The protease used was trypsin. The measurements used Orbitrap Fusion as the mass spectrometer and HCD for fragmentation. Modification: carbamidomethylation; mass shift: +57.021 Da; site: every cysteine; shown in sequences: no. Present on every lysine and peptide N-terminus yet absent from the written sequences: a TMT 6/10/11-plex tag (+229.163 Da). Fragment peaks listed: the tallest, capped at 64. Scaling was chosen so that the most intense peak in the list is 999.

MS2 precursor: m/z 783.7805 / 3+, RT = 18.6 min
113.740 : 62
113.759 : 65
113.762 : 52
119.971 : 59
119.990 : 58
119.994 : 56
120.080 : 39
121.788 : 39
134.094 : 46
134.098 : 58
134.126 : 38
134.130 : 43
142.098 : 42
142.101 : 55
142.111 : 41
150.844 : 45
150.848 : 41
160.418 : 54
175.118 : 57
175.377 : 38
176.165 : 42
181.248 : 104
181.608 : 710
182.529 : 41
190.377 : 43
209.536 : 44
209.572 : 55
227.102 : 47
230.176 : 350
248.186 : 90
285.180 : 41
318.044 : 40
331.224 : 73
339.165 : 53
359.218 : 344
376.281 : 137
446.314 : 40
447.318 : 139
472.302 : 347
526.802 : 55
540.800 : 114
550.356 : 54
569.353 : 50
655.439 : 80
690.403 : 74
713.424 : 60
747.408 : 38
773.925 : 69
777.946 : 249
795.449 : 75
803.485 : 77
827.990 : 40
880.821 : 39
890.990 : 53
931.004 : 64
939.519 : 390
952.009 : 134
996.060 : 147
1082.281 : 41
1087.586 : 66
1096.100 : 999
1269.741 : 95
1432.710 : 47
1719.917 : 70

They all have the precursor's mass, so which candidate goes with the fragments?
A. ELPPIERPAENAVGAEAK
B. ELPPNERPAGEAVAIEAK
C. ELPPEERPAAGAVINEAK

ELPPEERPAAGAVINEAK, listed as C. Count the b and y ions that match: 11 for A, 9 for B and 17 for C.

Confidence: 99%
Explained peaks: y16^2 = 939.519, b2 = 472.302, b1 = 359.218, y13^2 = 777.946, y17^2 = 996.060, y2 = 447.318, y1 = 376.281, b16^2 = 952.009, b7^2 = 540.800, y11 = 1269.741, y5 = 803.485, b5 = 795.449, y4 = 690.403, a1 = 331.224, b13^2 = 773.925, y16-17^2 = 931.004, y12^2 = 713.424, y15^2 = 890.990, b3 = 569.353